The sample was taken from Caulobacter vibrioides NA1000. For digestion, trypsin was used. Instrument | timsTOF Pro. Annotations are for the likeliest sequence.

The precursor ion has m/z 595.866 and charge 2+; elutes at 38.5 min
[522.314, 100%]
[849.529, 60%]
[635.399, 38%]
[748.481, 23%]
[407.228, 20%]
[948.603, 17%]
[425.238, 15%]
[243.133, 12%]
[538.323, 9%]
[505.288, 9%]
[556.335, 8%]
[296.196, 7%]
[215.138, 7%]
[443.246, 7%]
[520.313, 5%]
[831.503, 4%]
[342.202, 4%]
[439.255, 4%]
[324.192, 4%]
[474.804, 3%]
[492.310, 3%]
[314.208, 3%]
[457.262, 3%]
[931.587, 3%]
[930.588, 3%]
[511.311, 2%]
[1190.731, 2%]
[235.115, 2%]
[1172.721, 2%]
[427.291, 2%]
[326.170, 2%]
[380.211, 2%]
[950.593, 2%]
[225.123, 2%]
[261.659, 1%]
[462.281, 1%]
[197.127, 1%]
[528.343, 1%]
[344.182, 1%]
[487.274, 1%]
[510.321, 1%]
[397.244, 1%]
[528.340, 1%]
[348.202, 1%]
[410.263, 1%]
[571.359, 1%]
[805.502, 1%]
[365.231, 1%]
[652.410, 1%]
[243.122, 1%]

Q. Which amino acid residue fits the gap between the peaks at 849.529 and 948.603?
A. The step is 99.074; valine (V) has residue mass 99.068 and matches it.

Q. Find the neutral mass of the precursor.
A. In daltons, 1189.717, from (m/z − 1.00728) × 2.

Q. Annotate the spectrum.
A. [(522.314, "y4"), (635.399, "y5"), (748.481, "y6"), (849.529, "y7"), (948.603, "y8"), (474.804, "y8(2+)"), (243.133, "b2"), (342.202, "b3"), (443.246, "b4"), (556.335, "b5"), (505.288, "y4-NH3"), (930.588, "y8-H2O"), (225.123, "b2-H2O"), (324.192, "b3-H2O"), (425.238, "b4-H2O"), (538.323, "b5-H2O"), (215.138, "a2"), (314.208, "a3"), (528.340, "a5"), (1190.731, "prec"), (348.202, "int. IPH"), (427.291, "int. LVTL"), (931.587, "y8-H2O+i")]

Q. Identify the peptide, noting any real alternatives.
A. ELVTLIPHLR
Certainty: confident
Close rivals: nothing close

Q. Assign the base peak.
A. m/z 522.314 is assigned as y4, that is, the last 4 residues (PHLR), charge 1+.

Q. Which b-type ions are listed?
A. b2, b3, b4 and b5.